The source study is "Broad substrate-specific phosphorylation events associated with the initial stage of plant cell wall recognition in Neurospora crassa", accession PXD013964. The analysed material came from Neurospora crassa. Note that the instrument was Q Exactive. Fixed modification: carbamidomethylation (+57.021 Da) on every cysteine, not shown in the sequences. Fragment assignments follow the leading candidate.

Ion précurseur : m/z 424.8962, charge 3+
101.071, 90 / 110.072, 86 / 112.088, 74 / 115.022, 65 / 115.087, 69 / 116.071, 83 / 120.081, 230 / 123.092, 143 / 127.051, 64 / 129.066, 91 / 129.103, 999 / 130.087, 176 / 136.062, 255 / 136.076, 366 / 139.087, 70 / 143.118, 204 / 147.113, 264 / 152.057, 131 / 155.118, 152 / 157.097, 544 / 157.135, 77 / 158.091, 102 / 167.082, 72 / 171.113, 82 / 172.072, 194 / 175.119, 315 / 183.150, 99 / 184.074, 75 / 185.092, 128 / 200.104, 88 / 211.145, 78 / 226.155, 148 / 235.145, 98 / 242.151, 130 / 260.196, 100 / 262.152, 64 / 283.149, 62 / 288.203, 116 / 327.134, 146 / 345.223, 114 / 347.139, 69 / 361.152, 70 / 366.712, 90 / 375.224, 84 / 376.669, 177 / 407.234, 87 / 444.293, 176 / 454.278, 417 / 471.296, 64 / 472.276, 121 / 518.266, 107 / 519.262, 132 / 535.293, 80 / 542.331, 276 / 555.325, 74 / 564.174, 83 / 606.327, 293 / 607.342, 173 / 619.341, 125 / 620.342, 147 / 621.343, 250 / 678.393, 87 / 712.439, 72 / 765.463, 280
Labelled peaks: 175.119 -> y1 +R; 288.203 -> y2 +I; 185.092 -> b2 +SP; 158.091 -> y1-NH3; 454.278 -> y4-H2O; 555.325 -> y5-H3PO4; 765.463 -> y7-H3PO4; 167.082 -> b2-H2O; 157.097 -> a2; 112.088 -> imm R-NH3
Rank 1: SPPKPLT[Phospho]PSIR
Certainty: 85%
Could also be: SPPKPLTPS[Phospho]IR, 10%
Positional isomers that this scan does not fully resolve.
Formula: C54H94N15O18P | Monoisotopic mass: 1271.6639 Da | Mass error: +2.3 ppm | Bond coverage: 3 of 10 | Precursor neutral mass: 1271.667 Da | Order taken from the database: S1-P2, P3-S9